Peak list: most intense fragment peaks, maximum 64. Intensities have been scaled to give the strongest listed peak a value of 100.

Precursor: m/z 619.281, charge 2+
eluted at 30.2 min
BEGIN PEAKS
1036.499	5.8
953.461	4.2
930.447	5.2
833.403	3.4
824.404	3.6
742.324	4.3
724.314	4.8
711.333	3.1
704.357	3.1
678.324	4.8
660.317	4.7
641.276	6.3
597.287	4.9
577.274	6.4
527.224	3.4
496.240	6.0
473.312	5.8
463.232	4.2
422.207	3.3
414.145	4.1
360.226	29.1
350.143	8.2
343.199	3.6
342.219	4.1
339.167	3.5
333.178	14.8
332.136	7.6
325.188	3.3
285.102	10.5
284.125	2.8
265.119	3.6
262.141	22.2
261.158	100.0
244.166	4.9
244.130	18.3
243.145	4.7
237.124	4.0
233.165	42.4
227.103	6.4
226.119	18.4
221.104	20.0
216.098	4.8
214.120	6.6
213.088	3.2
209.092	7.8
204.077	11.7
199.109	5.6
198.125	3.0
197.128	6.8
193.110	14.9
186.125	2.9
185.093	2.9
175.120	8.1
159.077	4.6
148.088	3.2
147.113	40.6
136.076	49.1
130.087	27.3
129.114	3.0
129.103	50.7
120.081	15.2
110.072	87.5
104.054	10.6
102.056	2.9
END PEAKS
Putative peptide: HM[Oxidation]ELNTYADK
Conf.: 99%
Elemental formula: C52H80N14O19S
Matched intensity: 53%
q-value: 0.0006
Source protein: Probable isocitrate dehydrogenase [NAD] subunit alpha, mitochondrial (Idh3a, Q9VWH4)
Neutral mass: 1236.547 Da
Order not shown by the fragments: H1-M2
Interpreted peaks: 102.056: imm E | 104.054: imm M | 110.072: imm H | 129.103: y1-H2O | 130.087: y1-NH3 | 136.076: imm Y | 147.113: y1 | 216.098: NT internal | 221.104: b2-CH4SO | 237.124: TY-CO internal | 244.130: y2-H2O | 262.141: y2 | 265.119: TY internal | 285.102: b2 | 333.178: y3 | 414.145: b3 | 463.232: b4-CH4SO | 496.240: y4 | 577.274: b5-CH4SO | 597.287: y5 | 641.276: b5 | 678.324: b6-CH4SO | 711.333: y6 | 724.314: b6-H2O | 742.324: b6 | 953.461: y8 | 1036.499: y9-CH4SO

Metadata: Sample origin: Drosophila melanogaster. Conditions of this sample: extract: affinity pull-down. Enzyme used for proteolysis: trypsin. The fragmentation method was HCD, and the measurements were made on Q Exactive.